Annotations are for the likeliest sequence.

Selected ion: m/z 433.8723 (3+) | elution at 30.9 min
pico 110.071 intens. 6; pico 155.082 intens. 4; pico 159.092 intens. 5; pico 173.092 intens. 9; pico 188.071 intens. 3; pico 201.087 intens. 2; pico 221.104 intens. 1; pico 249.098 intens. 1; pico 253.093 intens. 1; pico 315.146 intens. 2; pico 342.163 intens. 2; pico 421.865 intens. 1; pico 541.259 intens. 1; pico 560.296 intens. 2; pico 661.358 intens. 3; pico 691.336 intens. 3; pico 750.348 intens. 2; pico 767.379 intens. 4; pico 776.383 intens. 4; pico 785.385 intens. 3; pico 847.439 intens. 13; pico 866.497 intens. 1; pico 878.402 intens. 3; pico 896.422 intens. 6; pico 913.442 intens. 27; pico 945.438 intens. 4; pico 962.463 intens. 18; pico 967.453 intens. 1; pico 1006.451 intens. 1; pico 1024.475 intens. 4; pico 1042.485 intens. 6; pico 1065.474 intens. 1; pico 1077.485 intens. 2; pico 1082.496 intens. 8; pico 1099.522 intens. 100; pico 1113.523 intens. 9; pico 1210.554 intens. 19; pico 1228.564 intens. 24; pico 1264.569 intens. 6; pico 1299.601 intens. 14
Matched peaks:
  560.296 y4
  691.336 y5
  847.439 y6
  962.463 y7
  1099.522 y8
  1228.564 y9
  201.087 b2
  967.453 b8
  315.146 y2-H2O
  945.438 y7-NH3
  1082.496 y8-NH3
  541.259 y8-H2O²⁺
  1210.554 y9-H2O
  173.092 a2
  1299.601 prec
  253.093 internal HD
  110.071 imm. H
  159.092 imm. W
Match: AEHDRMARQW - confident
Mass error: +0.9 ppm
Share of listed intensity explained: 70%
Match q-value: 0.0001
Order not fixed by the main ion series: A7-R8, Q9-W10

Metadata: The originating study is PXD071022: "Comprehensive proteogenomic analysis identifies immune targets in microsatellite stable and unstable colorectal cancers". Sample source (organism): Homo sapiens. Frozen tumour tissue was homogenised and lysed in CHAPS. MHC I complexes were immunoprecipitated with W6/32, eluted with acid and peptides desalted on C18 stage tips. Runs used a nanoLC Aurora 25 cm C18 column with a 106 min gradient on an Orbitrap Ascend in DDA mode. Sample conditions: material: primary tumor tissue (sigmoid colon); clinical group: colon adenocarcinoma; extract: HLA class I peptides (W6/32 immunoprecipitation). Digestion enzyme: none used. What were the spectra measured on? Orbitrap Ascend.